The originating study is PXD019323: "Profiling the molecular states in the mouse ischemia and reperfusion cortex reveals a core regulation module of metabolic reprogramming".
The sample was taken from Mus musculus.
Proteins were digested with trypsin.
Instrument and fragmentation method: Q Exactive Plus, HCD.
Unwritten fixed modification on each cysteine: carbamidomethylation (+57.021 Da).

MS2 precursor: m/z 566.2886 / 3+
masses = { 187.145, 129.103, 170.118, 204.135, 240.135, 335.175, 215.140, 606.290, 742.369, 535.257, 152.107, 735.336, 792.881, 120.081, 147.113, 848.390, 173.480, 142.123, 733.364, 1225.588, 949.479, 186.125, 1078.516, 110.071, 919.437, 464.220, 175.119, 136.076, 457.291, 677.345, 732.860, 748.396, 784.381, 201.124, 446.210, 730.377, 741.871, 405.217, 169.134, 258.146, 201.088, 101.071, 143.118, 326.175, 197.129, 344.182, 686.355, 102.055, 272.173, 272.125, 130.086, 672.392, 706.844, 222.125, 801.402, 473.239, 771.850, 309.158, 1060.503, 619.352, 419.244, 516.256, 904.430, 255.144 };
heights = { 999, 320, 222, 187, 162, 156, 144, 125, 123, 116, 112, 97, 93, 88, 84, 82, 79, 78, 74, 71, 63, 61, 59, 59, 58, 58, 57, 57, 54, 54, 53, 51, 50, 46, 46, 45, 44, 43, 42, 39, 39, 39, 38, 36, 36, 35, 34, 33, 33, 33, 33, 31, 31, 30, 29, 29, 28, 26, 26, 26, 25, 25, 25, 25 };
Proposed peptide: TIEKFEK[+86.0368]EAAEMGK
Confidence in the match: 90%
Mods: hydroxyisobutyrylation on K7 | Monoisotopic mass: 1695.8389 Da | Error: +3.0 ppm | Backbone bonds with an ion: 12 of 13 | Measured neutral mass: 1695.844 Da
Annotation: 102.055 [imm(E)]; 120.081 [imm(F)]; 129.103 [y1-H2O]; 130.086 [y1-NH3]; 147.113 [y1]; 186.125 [y2-H2O]; 187.145 [a2]; 197.129 [b2-H2O]; 201.088 [int. EA]; 204.135 [y2]; 215.140 [b2]; 240.135 [int. EK-H2O]; 258.146 [int. EK]; 272.125 [int. EAA]; 326.175 [b3-H2O]; 335.175 [y3]; 344.182 [b3]; 405.217 [int. EKF]; 446.210 [y4-H2O]; 464.220 [y4]; 535.257 [y5]; 606.290 [y6]; 619.352 [b5]; 677.345 [y11(2+)]; 730.377 [b6-H2O]; 732.860 [y12-H2O(2+)]; 733.364 [y12-H2O(2+) isotope]; 735.336 [y7]; 741.871 [y12(2+)]; 748.396 [b6]; 949.479 [y8]; 1060.503 [y9-H2O]; 1078.516 [y9]; 1225.588 [y10]